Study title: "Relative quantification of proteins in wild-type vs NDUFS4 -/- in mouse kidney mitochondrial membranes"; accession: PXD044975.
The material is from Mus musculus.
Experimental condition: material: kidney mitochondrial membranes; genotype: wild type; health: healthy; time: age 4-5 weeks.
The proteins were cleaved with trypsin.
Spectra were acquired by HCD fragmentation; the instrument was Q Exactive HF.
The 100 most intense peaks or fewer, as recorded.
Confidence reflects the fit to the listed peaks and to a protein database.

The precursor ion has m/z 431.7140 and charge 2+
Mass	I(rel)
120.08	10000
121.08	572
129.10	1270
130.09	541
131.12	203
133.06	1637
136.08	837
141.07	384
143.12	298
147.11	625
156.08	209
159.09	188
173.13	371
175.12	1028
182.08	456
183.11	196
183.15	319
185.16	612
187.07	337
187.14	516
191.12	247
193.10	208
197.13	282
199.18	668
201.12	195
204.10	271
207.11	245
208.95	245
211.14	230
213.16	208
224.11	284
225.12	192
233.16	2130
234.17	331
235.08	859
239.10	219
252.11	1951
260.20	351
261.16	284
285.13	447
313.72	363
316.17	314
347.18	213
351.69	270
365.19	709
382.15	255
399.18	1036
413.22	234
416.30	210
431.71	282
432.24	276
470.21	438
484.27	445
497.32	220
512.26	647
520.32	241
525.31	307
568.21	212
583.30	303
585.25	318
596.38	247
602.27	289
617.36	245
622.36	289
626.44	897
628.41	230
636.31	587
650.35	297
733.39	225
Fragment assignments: none made
Matches: unassigned
Observed mass: 861.413 Da